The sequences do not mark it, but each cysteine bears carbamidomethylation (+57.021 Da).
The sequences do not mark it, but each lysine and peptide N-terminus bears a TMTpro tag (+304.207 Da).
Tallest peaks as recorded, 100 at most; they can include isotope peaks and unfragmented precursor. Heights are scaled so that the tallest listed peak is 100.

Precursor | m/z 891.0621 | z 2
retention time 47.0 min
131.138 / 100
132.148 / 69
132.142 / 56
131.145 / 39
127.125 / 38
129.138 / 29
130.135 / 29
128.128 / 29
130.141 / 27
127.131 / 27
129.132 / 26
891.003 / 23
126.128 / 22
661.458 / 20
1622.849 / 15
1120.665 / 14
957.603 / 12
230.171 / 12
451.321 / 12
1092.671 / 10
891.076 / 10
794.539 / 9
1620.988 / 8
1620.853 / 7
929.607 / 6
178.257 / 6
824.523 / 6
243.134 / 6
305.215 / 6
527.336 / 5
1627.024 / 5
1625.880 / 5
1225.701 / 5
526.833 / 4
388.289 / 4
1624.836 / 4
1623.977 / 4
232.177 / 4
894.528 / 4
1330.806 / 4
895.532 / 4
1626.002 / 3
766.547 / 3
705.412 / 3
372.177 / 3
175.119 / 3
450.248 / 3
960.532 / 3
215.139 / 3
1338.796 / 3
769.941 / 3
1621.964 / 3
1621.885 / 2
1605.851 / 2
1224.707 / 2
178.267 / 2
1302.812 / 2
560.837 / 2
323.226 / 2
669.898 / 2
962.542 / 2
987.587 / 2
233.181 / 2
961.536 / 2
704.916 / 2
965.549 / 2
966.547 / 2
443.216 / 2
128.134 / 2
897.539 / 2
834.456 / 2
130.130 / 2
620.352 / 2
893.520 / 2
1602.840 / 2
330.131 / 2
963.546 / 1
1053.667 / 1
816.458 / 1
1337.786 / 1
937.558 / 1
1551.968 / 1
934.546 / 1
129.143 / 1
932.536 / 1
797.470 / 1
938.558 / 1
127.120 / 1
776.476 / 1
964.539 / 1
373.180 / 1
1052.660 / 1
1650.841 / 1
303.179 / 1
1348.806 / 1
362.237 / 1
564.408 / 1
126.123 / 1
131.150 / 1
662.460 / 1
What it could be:
* GKYYPLK (0.99)
Modified residues: only the fixed ones
Chemical formula: C67[13C]21H140N12[15N]6O19
Theoretical neutral mass: 1780.1069 Da
Intensity explained: 74%
Bonds covered: 6 of 6
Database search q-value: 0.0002
Source protein: Creatine kinase M-type (Ckm, P07310)
Protein positions: 171-177
Species: Mus musculus
Neutral mass: 1780.110 Da
Residues the ladder does not order: none
What each peak is: y1 (451.321) | y2 (564.408) | y3 (661.458) | y4 (824.523) | y5 (987.587) | b1 (362.237) | b2 (794.539) | b3 (957.603) | b4 (1120.665) | b4^2 (560.837) | b6 (1330.806) | a2 (766.547) | a3 (929.607) | a4 (1092.671) | a6 (1302.812) | intact tag (305.215) | reporter (126.123) | reporter (126.128) | reporter (127.120) | reporter (127.125) | reporter (127.131) | reporter (128.128) | reporter (128.134) | reporter (129.132) | reporter (129.138) | reporter (129.143) | reporter (130.130) | reporter (130.135) | reporter (130.141) | reporter (131.138) | reporter (131.145) | reporter (131.150) | reporter (132.142) | reporter (132.148) | y3 iso1 (662.460)

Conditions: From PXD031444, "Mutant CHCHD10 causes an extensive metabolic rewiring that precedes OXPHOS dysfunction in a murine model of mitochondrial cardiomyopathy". organism=Mus musculus. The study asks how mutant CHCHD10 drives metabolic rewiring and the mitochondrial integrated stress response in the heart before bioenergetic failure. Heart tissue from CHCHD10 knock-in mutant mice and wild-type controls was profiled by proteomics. Protein digestion was performed with trypsin. Fragmentation by HCD; spectra measured on Orbitrap Fusion Lumos.